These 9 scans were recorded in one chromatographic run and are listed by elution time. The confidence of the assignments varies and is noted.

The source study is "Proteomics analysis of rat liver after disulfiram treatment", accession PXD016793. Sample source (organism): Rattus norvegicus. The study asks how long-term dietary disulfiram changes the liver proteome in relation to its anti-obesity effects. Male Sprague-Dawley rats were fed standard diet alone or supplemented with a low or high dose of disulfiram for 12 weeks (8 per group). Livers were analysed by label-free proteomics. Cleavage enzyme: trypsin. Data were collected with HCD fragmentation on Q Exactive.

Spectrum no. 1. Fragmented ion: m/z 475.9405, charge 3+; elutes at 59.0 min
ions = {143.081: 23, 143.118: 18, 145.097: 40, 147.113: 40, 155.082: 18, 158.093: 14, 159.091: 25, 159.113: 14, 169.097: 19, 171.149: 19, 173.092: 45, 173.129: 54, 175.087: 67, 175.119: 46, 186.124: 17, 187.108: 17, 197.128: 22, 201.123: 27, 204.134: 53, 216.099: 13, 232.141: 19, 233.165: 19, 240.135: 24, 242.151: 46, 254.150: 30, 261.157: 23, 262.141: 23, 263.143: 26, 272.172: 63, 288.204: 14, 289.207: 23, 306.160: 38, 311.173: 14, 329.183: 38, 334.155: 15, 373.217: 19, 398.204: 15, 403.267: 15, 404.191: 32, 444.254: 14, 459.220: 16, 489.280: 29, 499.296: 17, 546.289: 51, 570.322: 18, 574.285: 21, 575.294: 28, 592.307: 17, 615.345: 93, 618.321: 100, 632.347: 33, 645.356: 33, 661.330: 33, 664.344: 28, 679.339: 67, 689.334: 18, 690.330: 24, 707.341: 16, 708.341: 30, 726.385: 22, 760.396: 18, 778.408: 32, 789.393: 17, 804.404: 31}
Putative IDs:
1. LQSLQLQPDK[Carbamidomethyl]AK | 0.65
2. LQSLQLQPDKAK[Carbamidomethyl] | 0.10
Localization is not certain.
Observed mass: 1424.800 Da
What each peak is (best match):
  147.113 y_1
  201.123 y_2-17
  242.151 b_2
  311.173 b_3-18
  329.183 b_3
  403.267 y_3
  570.322 b_5
  615.345 y_5
  726.385 y_6-17

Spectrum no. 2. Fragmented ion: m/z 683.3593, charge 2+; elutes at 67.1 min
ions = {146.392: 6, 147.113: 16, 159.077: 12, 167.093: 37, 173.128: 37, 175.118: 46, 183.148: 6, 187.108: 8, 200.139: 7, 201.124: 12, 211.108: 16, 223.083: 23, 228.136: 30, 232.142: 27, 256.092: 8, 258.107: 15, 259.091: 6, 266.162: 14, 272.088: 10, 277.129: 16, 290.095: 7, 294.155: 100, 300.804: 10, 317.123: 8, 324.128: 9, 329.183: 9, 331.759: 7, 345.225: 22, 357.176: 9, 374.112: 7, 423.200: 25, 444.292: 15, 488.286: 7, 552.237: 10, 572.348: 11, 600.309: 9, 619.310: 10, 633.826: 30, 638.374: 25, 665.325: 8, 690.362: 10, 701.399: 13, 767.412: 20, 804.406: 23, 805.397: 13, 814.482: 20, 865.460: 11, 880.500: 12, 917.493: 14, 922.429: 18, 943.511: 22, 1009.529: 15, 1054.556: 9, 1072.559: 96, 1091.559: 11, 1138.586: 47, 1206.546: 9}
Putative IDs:
1. VH[Carbamidomethyl]EEIEQVIGR | 0.75
Observed mass: 1364.704 Da
What each peak is:
  175.118 y_1
  200.139 internal QV-28
  228.136 internal QV
  232.142 y_2
  258.107 internal EQ
  259.091 internal EE
  266.162 a_2
  294.155 b_2
  324.128 internal H[Carbamidomethyl]E
  345.225 y_3
  357.176 internal EQV
  423.200 b_3
  444.292 y_4
  552.237 b_4
  572.348 y_5
  633.826 y_10^2
  665.325 b_5
  701.399 y_6
  814.482 y_7
  922.429 b_7
  943.511 y_8
  1054.556 y_9-18
  1072.559 y_9

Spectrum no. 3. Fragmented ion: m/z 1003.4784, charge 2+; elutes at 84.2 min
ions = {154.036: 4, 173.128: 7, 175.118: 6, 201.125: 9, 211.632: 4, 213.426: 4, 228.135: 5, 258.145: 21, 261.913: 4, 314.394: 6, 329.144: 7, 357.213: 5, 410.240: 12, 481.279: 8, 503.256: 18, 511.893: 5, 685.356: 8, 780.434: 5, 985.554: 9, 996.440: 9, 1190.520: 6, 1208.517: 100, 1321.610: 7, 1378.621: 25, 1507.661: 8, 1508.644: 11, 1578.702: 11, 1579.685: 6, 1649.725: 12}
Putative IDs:
1. SLGVAAEGIP[Oxidation]DQYADGEAAR | 0.30
Observed mass: 2004.942 Da
What each peak is:
  173.128 a_2
  175.118 y_1
  201.125 b_2
  228.135 internal GVA
  258.145 b_3
  329.144 internal AAEG
  357.213 b_4
  410.240 b_5-18
  481.279 b_6-18
  503.256 y_5
  685.356 b_8
  780.434 b_9-18
  1190.520 y_11-18
  1208.517 y_11
  1321.610 y_12
  1378.621 y_13
  1507.661 y_14
  1578.702 y_15
  1649.725 y_16

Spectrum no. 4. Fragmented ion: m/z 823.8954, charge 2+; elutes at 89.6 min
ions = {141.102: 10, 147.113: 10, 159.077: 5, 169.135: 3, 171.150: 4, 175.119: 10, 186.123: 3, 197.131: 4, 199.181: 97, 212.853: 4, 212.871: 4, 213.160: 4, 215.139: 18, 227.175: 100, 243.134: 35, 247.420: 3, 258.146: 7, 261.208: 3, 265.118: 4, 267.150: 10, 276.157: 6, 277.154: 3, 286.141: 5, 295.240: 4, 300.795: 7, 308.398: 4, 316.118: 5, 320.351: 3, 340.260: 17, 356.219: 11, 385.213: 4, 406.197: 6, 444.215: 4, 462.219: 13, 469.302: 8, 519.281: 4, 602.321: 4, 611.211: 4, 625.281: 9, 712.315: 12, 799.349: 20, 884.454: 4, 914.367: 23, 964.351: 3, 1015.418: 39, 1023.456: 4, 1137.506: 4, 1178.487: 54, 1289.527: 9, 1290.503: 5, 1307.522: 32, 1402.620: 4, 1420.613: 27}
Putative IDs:
1. LLLEYTDSSYE[Carbamidomethyl]EK | 0.75
Observed mass: 1645.776 Da
What each peak is:
  147.113 y_1
  199.181 a_2
  215.139 internal LE-28
  227.175 b_2
  243.134 internal LE
  258.146 y_2-18
  265.118 internal YT
  276.157 y_2
  340.260 b_3
  356.219 internal LLE
  406.197 internal LEY
  444.215 y_3-18
  462.219 y_3
  469.302 b_4
  519.281 internal LLEY
  625.281 y_4
  712.315 y_5
  799.349 y_6
  914.367 y_7
  1015.418 y_8
  1178.487 y_9
  1289.527 y_10-18
  1290.503 y_10-17
  1307.522 y_10
  1420.613 y_11

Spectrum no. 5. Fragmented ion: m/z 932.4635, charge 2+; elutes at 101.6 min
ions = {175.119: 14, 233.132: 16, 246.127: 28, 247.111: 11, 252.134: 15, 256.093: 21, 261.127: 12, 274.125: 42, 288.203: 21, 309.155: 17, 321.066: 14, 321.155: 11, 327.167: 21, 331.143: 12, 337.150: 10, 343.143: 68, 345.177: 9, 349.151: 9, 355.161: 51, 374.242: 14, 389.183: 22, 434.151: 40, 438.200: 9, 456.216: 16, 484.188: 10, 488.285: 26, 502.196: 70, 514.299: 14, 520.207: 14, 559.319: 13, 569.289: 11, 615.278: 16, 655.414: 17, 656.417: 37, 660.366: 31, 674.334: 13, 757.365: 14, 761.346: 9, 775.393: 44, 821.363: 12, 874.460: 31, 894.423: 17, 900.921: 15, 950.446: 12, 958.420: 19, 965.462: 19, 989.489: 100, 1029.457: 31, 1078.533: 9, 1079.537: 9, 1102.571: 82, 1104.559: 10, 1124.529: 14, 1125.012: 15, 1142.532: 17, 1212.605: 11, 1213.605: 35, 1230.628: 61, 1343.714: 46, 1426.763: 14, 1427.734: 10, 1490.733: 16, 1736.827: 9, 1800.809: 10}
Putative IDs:
1. EGSVM[Oxidation]LQIDVDTANGGLK with an M+1 precursor | 0.99
Chemical formula: C77H131N21O30S
Observed mass: 1862.912 Da (M+1 peak)
What each peak is:
  233.132 internal M[Oxidation]L-28
  247.111 internal VM[Oxidation]
  256.093 b_3-18
  261.127 internal M[Oxidation]L
  355.161 b_4-18
  374.242 y_4
  389.183 internal M[Oxidation]LQ
  488.285 y_5
  502.196 b_5-18
  520.207 b_5
  559.319 y_6
  569.289 b_6-64
  615.278 b_6-18
  660.366 y_7
  761.346 b_7
  775.393 y_8
  874.460 y_9
  989.489 y_10
  1102.571 y_11
  1213.605 y_12-17
  1230.628 y_12
  1343.714 y_13

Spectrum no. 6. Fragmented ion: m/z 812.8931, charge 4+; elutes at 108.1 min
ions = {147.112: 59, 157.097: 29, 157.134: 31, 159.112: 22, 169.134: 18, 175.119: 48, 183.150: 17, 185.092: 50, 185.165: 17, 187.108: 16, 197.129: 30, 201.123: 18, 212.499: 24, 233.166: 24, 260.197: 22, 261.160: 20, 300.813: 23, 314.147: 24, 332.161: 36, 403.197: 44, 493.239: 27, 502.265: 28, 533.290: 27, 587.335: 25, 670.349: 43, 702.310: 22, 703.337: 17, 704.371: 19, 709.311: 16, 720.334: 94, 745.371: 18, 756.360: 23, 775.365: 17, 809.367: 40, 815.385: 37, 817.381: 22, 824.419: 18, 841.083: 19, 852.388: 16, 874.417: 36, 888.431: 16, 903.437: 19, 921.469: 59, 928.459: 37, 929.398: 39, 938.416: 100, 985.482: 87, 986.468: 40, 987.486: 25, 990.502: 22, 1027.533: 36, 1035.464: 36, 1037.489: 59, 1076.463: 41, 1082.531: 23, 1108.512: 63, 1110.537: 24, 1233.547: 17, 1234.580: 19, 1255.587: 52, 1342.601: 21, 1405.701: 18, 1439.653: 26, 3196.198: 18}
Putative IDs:
1. FLSH[Carbamidomethyl]C[Carbamidomethyl]LLVTLAC[Carbamidomethyl]HHPGDFTPAM[Oxidation]HASLDK | 0.35
Observed mass: 3247.543 Da
What each peak is:
  147.112 y_1
  233.166 a_2
  261.160 b_2
  493.239 y_9^2
  533.290 y_5
  670.349 y_6
  702.310 b_5
  703.337 y_13^2
  815.385 b_6
  817.381 y_7
  824.419 y_8-64
  888.431 y_8
  928.459 b_7
  985.482 y_9
  1027.533 b_8

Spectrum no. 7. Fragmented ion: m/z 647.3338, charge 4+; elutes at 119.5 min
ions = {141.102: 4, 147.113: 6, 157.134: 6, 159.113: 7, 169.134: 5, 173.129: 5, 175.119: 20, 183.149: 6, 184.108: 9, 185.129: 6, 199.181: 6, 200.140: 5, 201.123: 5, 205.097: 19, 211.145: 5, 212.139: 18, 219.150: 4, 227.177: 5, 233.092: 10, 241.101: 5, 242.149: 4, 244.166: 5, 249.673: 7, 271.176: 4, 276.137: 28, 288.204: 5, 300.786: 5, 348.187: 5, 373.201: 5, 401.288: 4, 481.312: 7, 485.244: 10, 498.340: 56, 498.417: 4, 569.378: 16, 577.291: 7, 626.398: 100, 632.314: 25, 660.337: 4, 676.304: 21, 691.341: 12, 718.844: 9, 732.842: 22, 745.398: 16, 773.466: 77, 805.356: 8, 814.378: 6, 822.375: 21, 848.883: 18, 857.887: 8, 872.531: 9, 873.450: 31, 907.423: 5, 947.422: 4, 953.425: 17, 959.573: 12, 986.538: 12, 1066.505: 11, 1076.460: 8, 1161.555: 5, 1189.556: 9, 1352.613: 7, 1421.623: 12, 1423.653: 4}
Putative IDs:
1. M[Oxidation]KPSTVVGDHGD[Dehydrated]EIYSVFGAPILR | 0.35
2. M[Oxidation]KPSTVVGD[Dehydrated]HGDEIYSVFGAPILR | 0.35
3. M[Oxidation]KPSTVVGDHGDE[Dehydrated]IYSVFGAPILR | 0.10
Localization is not certain.
Observed mass: 2585.306 Da
What each peak is (best match):
  173.129 internal TV-28
  175.119 y_1
  183.149 internal PI-28
  199.181 internal IL-28
  201.123 internal TV
  205.097 internal FG
  211.145 internal PI
  212.139 b_2-64
  227.177 internal IL
  249.673 y_4^2
  271.176 y_2-17
  276.137 b_2
  288.204 y_2
  401.288 y_3
  481.312 y_4-17
  498.340 y_4
  569.378 y_5
  626.398 y_6
  660.337 b_6
  676.304 b_13^2
  732.842 b_14^2
  773.466 y_7
  814.378 b_15^2
  848.883 b_16-18^2
  857.887 b_16^2
  872.531 y_8
  907.423 b_17^2
  959.573 y_9

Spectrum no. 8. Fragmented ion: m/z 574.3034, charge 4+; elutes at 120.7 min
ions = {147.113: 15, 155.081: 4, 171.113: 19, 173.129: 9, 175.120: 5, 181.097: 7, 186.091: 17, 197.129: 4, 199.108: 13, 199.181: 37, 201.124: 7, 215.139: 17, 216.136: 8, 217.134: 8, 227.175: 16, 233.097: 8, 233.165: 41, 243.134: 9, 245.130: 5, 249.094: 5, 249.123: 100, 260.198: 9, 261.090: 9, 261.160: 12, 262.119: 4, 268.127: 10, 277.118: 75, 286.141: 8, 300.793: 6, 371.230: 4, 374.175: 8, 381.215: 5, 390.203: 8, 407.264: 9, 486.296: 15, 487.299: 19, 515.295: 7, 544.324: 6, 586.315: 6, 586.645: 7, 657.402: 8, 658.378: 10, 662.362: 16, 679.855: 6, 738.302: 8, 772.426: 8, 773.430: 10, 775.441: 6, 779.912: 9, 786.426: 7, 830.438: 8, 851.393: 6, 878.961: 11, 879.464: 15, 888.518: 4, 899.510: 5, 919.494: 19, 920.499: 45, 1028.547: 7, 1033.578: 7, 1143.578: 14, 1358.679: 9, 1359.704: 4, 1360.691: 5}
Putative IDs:
1. FEIFPTSISKDELQNHFIK with an M+1 precursor | 0.99
Chemical formula: C107H161N25O31
Observed mass: 2293.184 Da (M+1 peak)
What each peak is:
  147.113 y_1
  249.123 a_2
  260.198 y_2
  268.127 internal PTS-18
  277.118 b_2
  286.141 internal PTS
  390.203 b_3
  407.264 y_3
  544.324 y_4
  586.315 y_15^3
  586.645 y_15^3 iso1
  658.378 y_5
  679.855 y_11^2
  779.912 y_13^2
  786.426 y_6
  830.438 y_14^2
  878.961 y_15^2
  879.464 y_15^2 iso1
  899.510 y_7
  1028.547 y_8
  1143.578 y_9

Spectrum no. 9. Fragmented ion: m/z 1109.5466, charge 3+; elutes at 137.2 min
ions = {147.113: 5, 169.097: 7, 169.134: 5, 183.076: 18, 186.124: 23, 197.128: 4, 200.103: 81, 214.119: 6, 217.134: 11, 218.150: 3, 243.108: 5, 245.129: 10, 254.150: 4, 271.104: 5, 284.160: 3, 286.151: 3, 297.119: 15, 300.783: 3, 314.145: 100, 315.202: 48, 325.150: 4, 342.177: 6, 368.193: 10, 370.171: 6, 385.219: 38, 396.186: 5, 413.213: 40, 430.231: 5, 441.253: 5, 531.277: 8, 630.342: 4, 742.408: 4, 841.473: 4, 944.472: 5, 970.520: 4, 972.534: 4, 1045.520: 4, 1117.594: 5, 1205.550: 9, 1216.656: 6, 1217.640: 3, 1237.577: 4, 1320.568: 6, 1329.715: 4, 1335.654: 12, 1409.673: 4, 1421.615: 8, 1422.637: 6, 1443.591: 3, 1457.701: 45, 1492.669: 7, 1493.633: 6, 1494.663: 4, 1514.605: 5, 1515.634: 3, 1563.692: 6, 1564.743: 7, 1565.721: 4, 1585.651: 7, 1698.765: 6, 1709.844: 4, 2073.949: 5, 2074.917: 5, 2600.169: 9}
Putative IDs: no reliable match
Observed mass: 3325.618 Da